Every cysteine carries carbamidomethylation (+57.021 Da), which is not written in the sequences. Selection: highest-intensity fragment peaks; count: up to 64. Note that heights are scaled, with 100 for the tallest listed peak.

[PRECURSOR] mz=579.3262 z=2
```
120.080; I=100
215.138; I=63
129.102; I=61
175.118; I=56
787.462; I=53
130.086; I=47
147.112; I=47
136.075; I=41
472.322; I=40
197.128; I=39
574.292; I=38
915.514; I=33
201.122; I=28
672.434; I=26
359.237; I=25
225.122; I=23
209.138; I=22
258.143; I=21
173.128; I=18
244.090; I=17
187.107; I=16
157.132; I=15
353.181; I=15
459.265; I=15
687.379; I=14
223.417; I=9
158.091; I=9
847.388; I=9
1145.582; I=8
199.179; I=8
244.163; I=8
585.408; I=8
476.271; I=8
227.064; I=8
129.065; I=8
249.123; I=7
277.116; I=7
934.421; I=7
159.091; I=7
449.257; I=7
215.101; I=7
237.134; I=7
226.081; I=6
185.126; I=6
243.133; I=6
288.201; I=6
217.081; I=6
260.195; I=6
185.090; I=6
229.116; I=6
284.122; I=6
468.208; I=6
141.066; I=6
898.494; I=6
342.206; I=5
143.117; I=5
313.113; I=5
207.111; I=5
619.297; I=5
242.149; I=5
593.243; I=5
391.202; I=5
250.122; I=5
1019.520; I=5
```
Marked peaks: y1-NH3 (158.091) | y1 (175.118) | a2 (215.138) | b2-H2O (225.122) | b2 (243.133) | y2 (288.201) | b3-H2O (353.181) | y3 (359.237) | y8-H2O++ (449.257) | b4-H2O (468.208) | y4 (472.322) | y5 (585.408) | y6 (672.434) | y7 (787.462) | y8-NH3 (898.494) | y8 (915.514)
Sequences that fit:
1) ELQDSILALR, 99%
Chemical formula: C50H88N14O17
Theoretical neutral mass: 1156.6452 Da
Mass error: -6.3 ppm
Bond coverage: 8 of 9
Protein match: Codanin-1 (Cdan1, Q8CC12)
Protein positions: 663-672
Species: Mus musculus
Neutral mass: 1156.638 Da
Order taken from the database: E1-L2

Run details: The material is from Mus musculus. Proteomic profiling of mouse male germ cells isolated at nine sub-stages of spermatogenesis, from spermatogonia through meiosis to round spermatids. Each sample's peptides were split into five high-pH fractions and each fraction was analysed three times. Recorded for this sample: material: male germ cells; fraction: fraction 1. The protein sample was treated with trypsin for digestion. The mass spectrometer used was Q Exactive HF, with HCD as the fragmentation method.